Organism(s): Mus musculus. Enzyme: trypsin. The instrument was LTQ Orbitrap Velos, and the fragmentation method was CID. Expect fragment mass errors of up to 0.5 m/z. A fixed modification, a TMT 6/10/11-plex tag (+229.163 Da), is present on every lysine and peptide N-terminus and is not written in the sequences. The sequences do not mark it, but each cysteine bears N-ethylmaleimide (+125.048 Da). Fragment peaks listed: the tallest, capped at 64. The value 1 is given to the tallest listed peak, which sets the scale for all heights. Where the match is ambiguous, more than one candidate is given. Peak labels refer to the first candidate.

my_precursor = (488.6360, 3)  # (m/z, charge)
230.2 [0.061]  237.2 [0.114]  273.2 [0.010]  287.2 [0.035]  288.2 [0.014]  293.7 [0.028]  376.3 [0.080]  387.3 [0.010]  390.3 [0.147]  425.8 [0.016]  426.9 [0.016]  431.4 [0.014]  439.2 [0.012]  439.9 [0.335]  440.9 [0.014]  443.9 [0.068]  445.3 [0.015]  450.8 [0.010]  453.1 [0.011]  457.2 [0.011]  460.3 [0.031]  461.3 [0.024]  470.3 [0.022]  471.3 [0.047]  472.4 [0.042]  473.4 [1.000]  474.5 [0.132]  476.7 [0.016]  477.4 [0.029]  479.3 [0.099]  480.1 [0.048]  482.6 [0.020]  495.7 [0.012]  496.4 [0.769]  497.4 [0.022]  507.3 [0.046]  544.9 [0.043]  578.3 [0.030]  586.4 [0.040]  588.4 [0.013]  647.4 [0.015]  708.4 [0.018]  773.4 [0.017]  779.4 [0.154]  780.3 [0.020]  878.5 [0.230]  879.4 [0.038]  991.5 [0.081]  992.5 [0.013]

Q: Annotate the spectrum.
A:
  237.2 y2++
  293.7 y3++
  376.3 y1
  390.3 b5++
  439.9 b6++
  460.3 y6++
  473.4 y2
  474.5 y2 iso1
  496.4 b7++
  544.9 b8++
  586.4 y3
  708.4 b4
  779.4 b5
  780.3 b5 iso1
  878.5 b6
  879.4 b6 iso1
  991.5 b7
  992.5 b7 iso1

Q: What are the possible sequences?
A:
* DTVYAVIPK [0.99]

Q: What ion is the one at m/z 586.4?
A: m/z 586.4: y3, the last 3 residues (IPK), charge 1+.

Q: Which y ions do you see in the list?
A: y1, y2, y3 and y6.

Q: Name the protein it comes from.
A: ATP synthase mitochondrial F1 complex assembly factor 1 (Atpaf1, Q811I0), residues 169 to 177.

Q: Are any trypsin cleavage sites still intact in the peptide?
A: No site was missed.